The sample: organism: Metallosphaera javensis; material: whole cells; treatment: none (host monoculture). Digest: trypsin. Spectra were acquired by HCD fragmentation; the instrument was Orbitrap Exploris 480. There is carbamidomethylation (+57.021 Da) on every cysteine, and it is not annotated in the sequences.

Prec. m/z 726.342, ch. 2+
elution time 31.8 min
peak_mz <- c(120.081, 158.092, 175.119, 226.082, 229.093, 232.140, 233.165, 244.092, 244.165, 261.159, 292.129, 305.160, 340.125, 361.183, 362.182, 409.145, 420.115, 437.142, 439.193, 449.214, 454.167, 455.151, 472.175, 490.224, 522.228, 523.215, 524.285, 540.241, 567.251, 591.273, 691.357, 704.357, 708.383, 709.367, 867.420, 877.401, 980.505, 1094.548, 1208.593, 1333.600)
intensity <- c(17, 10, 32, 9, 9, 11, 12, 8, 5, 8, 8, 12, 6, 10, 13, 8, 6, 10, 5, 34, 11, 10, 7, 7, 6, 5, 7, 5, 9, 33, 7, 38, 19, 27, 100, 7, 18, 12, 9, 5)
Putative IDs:
- ENNNIYITEEGR (confidence 0.99)
Theoretical neutral mass: 1450.6688 Da | Matched intensity: 61% | Backbone bonds with an ion: 10 of 11 | Residues whose order the peaks leave open: E1-N2
What each peak is:
* 867.420 = y7+
* 704.357 = y6+
* 591.273 = y5+
* 175.119 = y1+
* 980.505 = y8+
* 1094.548 = y9+
* 454.167 = b4-H2O+
* 232.140 = y2+
* 158.092 = y1-NH3+
* 455.151 = b4-NH3+
* 361.183 = y3+
* 226.082 = b2-H2O+
* 229.093 = internal NN
* 567.251 = b5-H2O+
* 1208.593 = y10+
* 244.092 = b2+
* 490.224 = y4+
* 472.175 = b4+
* 340.125 = b3-H2O+